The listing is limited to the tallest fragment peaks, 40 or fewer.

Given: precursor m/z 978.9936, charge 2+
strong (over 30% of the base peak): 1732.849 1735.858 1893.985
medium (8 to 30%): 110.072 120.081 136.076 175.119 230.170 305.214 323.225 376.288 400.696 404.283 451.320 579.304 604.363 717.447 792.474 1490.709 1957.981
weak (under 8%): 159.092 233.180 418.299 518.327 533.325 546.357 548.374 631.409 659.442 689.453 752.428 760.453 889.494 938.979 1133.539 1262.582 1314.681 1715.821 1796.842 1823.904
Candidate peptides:
#1 (tmtpro)-VNLEEM(ox)LNDFWAR [confident]
Mods: a TMTpro tag on the N-terminus and oxidation on M6; Error: -0.5 ppm; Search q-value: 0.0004; Residues whose order the peaks leave open: M6-D9, F10-A12
Explained peaks: y1 175.119; y4 579.304; b1 404.283; b2 518.327; b3 631.409; b4 760.453; b5 889.494; y9-CH4SO 1133.539; y10-CH4SO 1262.582; b9-CH4SO 1314.681; a1 376.288; F immonium 120.081; W immonium 159.092; tag ion 305.214

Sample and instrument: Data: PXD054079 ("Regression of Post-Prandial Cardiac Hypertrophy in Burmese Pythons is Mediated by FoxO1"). The analysed material came from Python bivittatus. Sample conditions: material: heart ventricle tissue; mixed: pooled feeding timepoints (TMT multiplex). Proteins were cut into peptides with trypsin. Instrument = Q Exactive HF-X. Fragment m/z values are singly charged equivalents where a charge could be assigned, and as recorded otherwise.